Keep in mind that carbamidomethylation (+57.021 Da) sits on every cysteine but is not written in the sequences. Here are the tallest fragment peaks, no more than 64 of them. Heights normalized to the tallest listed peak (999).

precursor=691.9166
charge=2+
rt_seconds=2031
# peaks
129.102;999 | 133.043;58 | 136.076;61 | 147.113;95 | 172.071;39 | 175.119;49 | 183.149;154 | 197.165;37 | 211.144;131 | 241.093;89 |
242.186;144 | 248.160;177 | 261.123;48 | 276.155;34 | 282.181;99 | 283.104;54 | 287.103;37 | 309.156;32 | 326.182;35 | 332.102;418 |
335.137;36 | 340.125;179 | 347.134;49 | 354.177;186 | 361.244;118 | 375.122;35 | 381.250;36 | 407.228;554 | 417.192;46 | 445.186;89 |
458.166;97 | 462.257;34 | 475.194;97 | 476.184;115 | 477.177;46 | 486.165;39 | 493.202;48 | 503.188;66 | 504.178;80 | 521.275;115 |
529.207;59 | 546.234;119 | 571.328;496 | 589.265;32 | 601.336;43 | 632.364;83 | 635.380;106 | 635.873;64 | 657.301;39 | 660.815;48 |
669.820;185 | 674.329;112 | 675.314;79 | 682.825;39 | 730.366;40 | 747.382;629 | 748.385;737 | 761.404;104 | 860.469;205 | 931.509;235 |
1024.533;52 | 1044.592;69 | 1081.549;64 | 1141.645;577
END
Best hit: IKPLAVEGLSVEK
Match probability: 99%
Modifications: none | Molecular formula: C63H111N15O19 | Monoisotopic mass: 1381.8181 Da | Protein: Troponin T (PSYICH_LOCUS3557, A0A9P0CMD6) | Residues: 185-197 | Observed mass: 1381.819 Da | Residues the ladder does not order: G8-L9, S10-V11
Annotation:
y1-H2O 129.102
y1 147.113
b2 242.186
y2 276.155
internal-PLA 282.181
internal-PLAV 381.250
y4 462.257
y11²⁺ 571.328
y6 632.364
y12²⁺ 635.380
y7 761.404
y8 860.469
y9 931.509
y10 1044.592
y11 1141.645

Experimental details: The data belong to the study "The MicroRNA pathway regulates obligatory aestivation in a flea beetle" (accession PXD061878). The sample was obtained from Psylliodes chrysocephalus. Proteins were cut into peptides with trypsin. Recorded with HCD fragmentation (instrument: Q Exactive).